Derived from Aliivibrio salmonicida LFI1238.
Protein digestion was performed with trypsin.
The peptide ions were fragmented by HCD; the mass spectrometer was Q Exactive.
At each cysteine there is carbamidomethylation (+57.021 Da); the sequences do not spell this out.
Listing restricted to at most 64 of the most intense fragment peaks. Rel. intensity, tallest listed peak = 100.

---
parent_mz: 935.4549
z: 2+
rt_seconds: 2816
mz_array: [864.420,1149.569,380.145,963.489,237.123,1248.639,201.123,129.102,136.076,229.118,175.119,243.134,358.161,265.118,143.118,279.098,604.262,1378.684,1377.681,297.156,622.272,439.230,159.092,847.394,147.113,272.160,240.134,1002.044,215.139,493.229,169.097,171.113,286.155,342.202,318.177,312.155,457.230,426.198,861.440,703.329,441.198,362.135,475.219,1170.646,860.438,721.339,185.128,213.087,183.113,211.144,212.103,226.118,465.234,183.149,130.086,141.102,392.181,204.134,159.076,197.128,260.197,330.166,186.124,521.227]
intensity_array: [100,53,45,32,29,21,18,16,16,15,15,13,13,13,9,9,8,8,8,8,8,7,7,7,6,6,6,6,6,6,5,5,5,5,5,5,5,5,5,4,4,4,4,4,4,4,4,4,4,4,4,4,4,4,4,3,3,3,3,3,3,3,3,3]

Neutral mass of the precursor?
Neutral mass: 1868.895 Da; formula: (m/z − 1.00728) × 2.

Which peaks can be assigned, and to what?
175.12 y1 +R, 439.23 y3 +TY, 864.42 y7, 963.49 y8 +V, 1149.57 y9 +W, 1248.64 y10 +V, 1377.68 y11 +E, 265.12 b2 +TY, 380.15 b3 +D, 493.23 b4 +L, 622.27 b5 +E, 721.34 b6 +V, 847.39 y7-NH3, 362.14 b3-H2O, 475.22 b4-H2O, 604.26 b5-H2O, 703.33 b6-H2O, 237.12 a2, 465.23 a4, 141.10 int(PA-CO), 169.10 int(PA), 197.13 int(VP), 201.12 int(DL-CO), 215.14 int(LE-CO), 229.12 int(DL), 243.13 int(LE), 279.10 int(YD), 286.16 int(VW), 297.16 int(PAQ), 342.20 int(LEV), 358.16 int(DLE), 392.18 int(YDL), 426.20 int(PAQE), 457.23 int(DLEV), 521.23 int(YDLE), 136.08 imm Y, 159.09 imm W, 1378.68 y11 isotope

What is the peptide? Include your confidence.
TYDLEVWVPAQETYR
Match confidence: very high

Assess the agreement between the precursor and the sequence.
The calculated m/z comes out at 935.4545, for an error of +0.4 ppm.

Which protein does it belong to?
Serine--tRNA ligase (serS, B6ENN5), residues 345 to 359.

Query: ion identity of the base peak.
The peak at m/z 864.420 is y7: the last 7 residues (PAQETYR), charge 1+.